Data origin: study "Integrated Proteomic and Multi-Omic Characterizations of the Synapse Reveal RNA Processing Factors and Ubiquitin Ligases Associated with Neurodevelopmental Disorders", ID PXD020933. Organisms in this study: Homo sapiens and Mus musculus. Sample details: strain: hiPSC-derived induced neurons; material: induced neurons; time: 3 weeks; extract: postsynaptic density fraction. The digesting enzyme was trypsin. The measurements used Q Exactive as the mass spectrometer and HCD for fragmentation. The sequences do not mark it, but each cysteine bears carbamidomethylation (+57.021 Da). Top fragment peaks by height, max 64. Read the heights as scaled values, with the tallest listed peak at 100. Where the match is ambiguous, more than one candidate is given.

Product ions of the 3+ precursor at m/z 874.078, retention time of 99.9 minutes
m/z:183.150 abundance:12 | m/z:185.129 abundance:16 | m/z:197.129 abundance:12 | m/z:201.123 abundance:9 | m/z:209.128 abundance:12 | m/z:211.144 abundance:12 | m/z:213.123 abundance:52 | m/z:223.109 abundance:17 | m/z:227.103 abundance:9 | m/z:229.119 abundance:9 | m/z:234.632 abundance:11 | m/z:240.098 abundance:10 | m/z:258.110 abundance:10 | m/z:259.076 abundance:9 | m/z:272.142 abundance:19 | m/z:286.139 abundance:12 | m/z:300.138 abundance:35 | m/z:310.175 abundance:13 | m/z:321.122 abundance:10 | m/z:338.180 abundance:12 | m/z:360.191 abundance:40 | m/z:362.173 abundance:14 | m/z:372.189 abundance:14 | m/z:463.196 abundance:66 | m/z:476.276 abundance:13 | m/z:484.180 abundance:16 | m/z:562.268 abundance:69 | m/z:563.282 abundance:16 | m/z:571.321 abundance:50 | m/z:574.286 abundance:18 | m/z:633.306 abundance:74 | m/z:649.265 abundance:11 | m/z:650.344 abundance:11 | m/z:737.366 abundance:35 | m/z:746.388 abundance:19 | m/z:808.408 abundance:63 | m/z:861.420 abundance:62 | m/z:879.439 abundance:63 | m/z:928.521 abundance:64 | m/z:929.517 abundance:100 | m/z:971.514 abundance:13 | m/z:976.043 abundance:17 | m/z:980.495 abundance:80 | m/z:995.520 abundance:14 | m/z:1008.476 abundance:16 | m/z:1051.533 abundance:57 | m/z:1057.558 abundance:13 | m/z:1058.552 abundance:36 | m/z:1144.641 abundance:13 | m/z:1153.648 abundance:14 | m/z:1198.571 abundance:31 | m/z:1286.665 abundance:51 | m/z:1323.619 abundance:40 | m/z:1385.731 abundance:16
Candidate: (+26.02)-LCYVALDFEQEM(+15.99)ATVASSSSLEK
Assignment confidence: probable
Modified residues: an acetaldehyde adduct on the N-terminus and oxidation on M12
Calculated monoisotopic mass: 2619.2084 Da
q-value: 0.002
Taxon: Homo sapiens
Order taken from the database: L1-C2, E9-V15, S20-K23
Explained peaks: a2 272.14 | b2 300.14 | b3 463.20 | y4 476.28 | b4 562.27 | b5 633.31 | y6 650.34 | y7 737.37 | b6 746.39 | y8 808.41 | b7 861.42 | a8 980.50 | b8 1008.48